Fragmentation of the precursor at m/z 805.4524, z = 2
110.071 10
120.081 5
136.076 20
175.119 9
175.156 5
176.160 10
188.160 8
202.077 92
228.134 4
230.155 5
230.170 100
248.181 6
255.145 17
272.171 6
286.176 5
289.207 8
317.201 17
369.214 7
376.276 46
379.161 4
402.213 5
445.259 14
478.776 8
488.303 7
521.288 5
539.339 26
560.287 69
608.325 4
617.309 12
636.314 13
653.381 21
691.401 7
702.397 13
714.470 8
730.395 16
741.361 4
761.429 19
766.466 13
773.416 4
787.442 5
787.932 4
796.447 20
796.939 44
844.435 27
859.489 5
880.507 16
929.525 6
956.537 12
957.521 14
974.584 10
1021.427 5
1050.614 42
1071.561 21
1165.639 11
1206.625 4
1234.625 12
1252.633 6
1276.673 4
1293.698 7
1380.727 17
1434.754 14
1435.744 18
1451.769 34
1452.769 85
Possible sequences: {"(tmt)-SQDGLNLNYK(tmt)": 0.99}
Elemental formula: C65[13C]8H118N16[15N]2O22 | Monoisotopic mass: 1608.8877 Da | Share of listed intensity explained: 55% | Bond coverage: 9 of 9 | Measured neutral mass: 1608.890 Da
Annotated peaks: 136.076 is Y immonium | 228.134 is int. LN | 230.170 is tag ion | 289.207 is a1 | 317.201 is b1 | 376.276 is y1 | 445.259 is b2 | 539.339 is y2 | 560.287 is b3 | 617.309 is b4 | 653.381 is y3 | 702.397 is a5 | 730.395 is b5 | 766.466 is y4 | 796.447 is precursor-H2O++ | 796.939 is precursor-NH3++ | 844.435 is b6 | 880.507 is y5 | 929.525 is a7 | 957.521 is b7 | 1050.614 is y7 | 1071.561 is b8 | 1165.639 is y8 | 1206.625 is a9 | 1234.625 is b9 | 1276.673 is y9-NH3 | 1293.698 is y9

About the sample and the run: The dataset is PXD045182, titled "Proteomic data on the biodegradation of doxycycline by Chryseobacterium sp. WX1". The sample originates from Chryseobacterium sp. P567. Sample conditions: strain: WX1; material: cells; time: 24 h; medium: doxycycline degradation medium. Digestion of the proteins employed trypsin. The measurements used Orbitrap Exploris 480 as the mass spectrometer and HCD for fragmentation.